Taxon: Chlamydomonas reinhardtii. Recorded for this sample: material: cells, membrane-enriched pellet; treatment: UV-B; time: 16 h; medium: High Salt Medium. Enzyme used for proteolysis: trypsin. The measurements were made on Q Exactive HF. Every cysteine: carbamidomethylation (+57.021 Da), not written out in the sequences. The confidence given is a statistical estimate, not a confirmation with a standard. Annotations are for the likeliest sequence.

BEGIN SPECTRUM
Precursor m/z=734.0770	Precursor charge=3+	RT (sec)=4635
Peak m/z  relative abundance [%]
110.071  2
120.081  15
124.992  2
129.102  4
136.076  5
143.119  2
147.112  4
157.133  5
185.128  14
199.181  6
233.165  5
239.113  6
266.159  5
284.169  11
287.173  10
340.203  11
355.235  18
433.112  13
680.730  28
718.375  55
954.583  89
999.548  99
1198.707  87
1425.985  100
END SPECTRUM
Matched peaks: y19-H2O^2+ 999.548; y9 954.583; y11 1198.707; imm(F) 120.081; b2 185.128; y2 284.169; int TH 239.113; y2-H2O 266.159; a2 157.133; y1-H2O 129.102; y1 147.112; imm(H) 110.071
Shortlist:
  IAFLDGNTAVMLGKVVSVTHK	0.90
PTMs: none
Chemical formula: C99H166N26O28S
Calculated monoisotopic mass: 2199.2086 Da
Matched intensity: 57%
Backbone bonds with an ion: 5 of 20
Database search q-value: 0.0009
Observed mass: 2199.209 Da